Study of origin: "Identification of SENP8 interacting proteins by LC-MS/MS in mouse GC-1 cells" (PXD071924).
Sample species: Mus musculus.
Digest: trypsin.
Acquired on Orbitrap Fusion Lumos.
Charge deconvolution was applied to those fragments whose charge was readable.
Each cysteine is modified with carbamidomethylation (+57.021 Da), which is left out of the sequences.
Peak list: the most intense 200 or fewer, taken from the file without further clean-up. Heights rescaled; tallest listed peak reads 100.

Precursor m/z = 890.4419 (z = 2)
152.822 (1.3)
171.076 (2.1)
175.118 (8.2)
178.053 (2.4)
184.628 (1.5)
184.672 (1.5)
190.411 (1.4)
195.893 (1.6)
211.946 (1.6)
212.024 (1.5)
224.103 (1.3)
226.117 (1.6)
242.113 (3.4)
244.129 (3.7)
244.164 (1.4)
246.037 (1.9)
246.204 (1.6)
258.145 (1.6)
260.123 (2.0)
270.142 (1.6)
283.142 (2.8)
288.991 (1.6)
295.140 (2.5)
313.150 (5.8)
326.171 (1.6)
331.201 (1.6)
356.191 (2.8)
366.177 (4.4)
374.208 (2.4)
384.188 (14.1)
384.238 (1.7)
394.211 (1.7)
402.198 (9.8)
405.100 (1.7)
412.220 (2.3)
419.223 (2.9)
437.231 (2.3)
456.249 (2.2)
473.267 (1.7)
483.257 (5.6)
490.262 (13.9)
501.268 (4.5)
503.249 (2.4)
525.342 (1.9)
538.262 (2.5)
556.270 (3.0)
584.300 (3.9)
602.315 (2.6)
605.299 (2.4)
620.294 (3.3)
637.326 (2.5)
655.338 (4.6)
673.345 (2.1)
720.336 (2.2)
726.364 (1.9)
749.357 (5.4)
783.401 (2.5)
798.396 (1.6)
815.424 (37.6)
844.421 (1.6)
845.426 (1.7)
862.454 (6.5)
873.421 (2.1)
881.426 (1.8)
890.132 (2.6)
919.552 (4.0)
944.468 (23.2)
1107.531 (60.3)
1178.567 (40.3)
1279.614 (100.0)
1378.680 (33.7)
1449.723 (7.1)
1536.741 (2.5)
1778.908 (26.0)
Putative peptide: AATSAVTAYEPLDSLDR
Estimated probability: 99%
Elemental formula: C76H122N20O29
Share of listed intensity explained: 75%
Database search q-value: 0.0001
Protein match: RNA-binding protein 15 (Rbm15, Q0VBL3)
Protein positions: 599-615
Taxon: Mus musculus
Precursor neutral mass: 1778.869 Da
Stretches of unproven order: A1-T3, P11-D13, S14-D16
Identified fragments: 1279.614 -> y11, 1107.531 -> y9, 1178.567 -> y10, 815.424 -> y7, 1378.680 -> y12, 944.468 -> y8, 384.188 -> b5-H2O, 490.262 -> y4, 402.198 -> b5, 175.118 -> y1, 1449.723 -> y13, 313.150 -> b4-H2O, 483.257 -> b6-H2O, 655.338 -> b8-H2O, 501.268 -> b6, 584.300 -> b7-H2O, 244.129 -> b3, 242.113 -> internal ATS-H2O, 602.315 -> b7, 1536.741 -> y14, 503.249 -> internal YEPL, 673.345 -> b8, 260.123 -> internal ATS, 258.145 -> internal SAV, 798.396 -> y7-NH3, 326.171 -> internal PLD, 226.117 -> b3-H2O